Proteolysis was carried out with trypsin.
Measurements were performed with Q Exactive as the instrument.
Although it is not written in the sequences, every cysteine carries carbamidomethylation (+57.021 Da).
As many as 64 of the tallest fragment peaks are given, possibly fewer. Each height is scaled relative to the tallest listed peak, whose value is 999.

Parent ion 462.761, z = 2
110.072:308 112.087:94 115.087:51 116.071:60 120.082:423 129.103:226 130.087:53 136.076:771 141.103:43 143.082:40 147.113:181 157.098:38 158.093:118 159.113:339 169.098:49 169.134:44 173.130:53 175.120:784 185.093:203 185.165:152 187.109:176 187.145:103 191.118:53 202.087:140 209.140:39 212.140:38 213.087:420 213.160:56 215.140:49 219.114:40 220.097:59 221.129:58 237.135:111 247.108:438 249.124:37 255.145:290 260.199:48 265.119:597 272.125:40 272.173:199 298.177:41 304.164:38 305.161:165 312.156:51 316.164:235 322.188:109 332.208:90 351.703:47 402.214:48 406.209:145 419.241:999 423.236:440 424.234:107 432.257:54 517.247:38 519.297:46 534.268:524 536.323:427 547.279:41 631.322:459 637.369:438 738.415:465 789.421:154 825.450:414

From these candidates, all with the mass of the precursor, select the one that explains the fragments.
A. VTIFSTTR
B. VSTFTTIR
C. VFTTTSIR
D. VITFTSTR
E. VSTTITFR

Best fit: E
Matched b and y fragment ions: 2 for A, 5 for B, 2 for C, 3 for D and 8 for E.

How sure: 99%
Ion assignments: [(112.087, "imm R-NH3"), (120.082, "imm F"), (158.093, "y1-NH3"), (159.113, "a2"), (169.098, "b2-H2O"), (175.120, "y1"), (187.109, "b2"), (305.161, "y2-NH3"), (322.188, "y2"), (406.209, "y3-NH3"), (423.236, "y3"), (519.297, "y4-NH3"), (536.323, "y4"), (637.369, "y5"), (738.415, "y6"), (825.450, "y7")]